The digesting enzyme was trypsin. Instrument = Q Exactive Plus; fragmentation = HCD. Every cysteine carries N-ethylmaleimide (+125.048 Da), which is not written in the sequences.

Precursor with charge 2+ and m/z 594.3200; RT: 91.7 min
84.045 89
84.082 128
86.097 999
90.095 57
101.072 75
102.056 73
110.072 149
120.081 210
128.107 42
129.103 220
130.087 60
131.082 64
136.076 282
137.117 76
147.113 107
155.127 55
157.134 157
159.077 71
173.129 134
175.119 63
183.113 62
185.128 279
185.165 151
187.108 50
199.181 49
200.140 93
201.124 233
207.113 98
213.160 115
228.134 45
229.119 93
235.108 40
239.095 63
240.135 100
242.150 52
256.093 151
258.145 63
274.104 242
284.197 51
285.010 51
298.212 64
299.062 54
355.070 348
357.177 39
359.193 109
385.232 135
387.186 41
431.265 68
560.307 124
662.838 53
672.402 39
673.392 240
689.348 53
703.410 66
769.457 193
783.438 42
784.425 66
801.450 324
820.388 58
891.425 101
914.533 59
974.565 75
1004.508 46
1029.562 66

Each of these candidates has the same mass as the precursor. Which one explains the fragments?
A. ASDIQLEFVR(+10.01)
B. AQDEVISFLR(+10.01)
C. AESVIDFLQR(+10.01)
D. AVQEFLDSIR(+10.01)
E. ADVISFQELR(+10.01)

A
Matched ions (b and y): 11 for A, 2 for B, 3 for C, 2 for D and 2 for E.

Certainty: 99%
Fragment matches:
86.097	immonium L/I
801.450	y6
185.128	y1
274.104	b3
673.392	y5
201.124	internal DI-CO
120.081	immonium F
256.093	b3-H2O
560.307	y4
359.193	a4
229.119	internal DI
84.045	immonium E-H2O
101.072	immonium Q
102.056	immonium E
159.077	b2
431.265	y3
1029.562	y8
784.425	y6-NH3
131.082	a2
914.533	y7
242.150	internal IQ
284.197	y2
783.438	y6-H2O
387.186	b4
357.177	internal DIQ